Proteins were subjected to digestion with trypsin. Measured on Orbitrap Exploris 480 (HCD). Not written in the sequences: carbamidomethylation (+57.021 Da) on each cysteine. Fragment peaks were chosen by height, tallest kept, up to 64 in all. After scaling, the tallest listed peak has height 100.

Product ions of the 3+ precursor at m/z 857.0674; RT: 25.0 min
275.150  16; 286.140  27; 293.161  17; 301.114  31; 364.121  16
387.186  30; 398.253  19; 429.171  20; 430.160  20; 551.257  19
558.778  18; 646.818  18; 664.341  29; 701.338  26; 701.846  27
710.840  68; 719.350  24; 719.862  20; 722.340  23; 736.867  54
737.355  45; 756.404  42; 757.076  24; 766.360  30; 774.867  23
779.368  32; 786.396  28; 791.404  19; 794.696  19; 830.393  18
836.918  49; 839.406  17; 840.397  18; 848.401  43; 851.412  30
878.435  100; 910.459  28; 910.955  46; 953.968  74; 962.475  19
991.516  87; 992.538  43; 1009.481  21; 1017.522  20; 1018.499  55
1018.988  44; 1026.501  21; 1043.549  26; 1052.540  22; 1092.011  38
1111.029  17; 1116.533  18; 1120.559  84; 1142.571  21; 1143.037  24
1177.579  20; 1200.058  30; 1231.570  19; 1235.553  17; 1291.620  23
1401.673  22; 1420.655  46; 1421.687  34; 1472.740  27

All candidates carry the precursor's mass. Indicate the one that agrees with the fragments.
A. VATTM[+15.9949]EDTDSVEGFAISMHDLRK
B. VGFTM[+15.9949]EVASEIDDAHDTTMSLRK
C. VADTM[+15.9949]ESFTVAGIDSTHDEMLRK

(C)

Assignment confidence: 99%
Ions assigned: y6 at 791.404; y9 at 1116.533; y9^2 at 558.778; y10 at 1231.570; y12 at 1401.673; y12^2 at 701.338; y13 at 1472.740; y13^2 at 736.867; y14^2 at 786.396; y15^2 at 836.918; y16^2 at 910.459; y17^2 at 953.968; y18^2 at 1018.499; y19^2 at 1092.011; y21^2 at 1200.058; y22^2 at 1235.553; b3 at 286.140; b4 at 387.186; y18-18^2 at 1009.481; y16^2 isotope at 910.955